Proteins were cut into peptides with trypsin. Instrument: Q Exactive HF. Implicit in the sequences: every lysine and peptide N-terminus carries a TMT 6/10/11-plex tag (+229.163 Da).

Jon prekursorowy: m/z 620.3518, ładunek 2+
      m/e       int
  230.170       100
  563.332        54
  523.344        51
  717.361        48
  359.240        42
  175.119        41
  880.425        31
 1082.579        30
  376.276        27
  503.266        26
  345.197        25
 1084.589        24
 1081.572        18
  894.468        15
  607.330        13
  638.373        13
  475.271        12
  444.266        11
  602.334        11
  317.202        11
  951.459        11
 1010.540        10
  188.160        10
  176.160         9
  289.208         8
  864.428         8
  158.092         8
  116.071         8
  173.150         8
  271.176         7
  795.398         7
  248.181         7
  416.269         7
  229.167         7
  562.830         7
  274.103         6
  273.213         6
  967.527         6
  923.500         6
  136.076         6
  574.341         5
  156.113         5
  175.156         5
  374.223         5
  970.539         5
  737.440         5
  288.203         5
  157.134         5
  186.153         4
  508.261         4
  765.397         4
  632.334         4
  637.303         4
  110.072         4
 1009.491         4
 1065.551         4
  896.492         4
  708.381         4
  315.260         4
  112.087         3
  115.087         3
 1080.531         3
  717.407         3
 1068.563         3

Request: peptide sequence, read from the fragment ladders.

With m/z 620.3518 and charge 2+, the precursor has a neutral mass of 1238.689 Da.

y series | from C-terminus | start H2O + H+ (19.018):
y1 376.276: +357.258 = K(+229.16)
y2 523.344: +147.068 = F
y3 638.373: +115.029 = D
y4 737.440: +99.067 = V
y? 923.500: +186.060 = a mass that would fit W, or A + D, or E + G
From the last y ion to the intact peptide (MH+): 316.20 = S with the terminal +229.16

b series, read from the N-terminus, starting from a proton (1.007):
b1 317.202: +316.195 = S with the terminal +229.16
b2 374.223: +57.021 = G
b3 503.266: +129.043 = E
b4 602.334: +99.068 = V
b5 717.361: +115.027 = D
b6 864.428: +147.067 = F
Step from the final b ion to the whole peptide (MH+ - H2O): 357.26 = K(+229.16)

The spectrum is assigned to SGEVDFK, calculated mass 1238.691 Da.

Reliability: 99%
Peak annotations:
| m/z | ion |
|---|---|
| 376.276 | y(1) |
| 523.344 | y(2) |
| 638.373 | y(3) |
| 737.440 | y(4) |
| 923.500 | y(6) |
| 317.202 | b(1) |
| 374.223 | b(2) |
| 503.266 | b(3) |
| 602.334 | b(4) |
| 717.361 | b(5) |
| 864.428 | b(6) |
| 289.208 | a(1) |
| 475.271 | a(3) |
| 574.341 | a(4) |
| 230.170 | intact tag |
Probably mixed in: DVYTGDALR [z=2] - y(1) 175.119, y(2) 288.203, y(3) 359.240, b(2) 444.266, b(3) 607.330, y(6) 632.334, b(4) 708.381, b(5) 765.397, y(7) 795.398, b(6) 880.425, y(8) 894.468, b(7) 951.459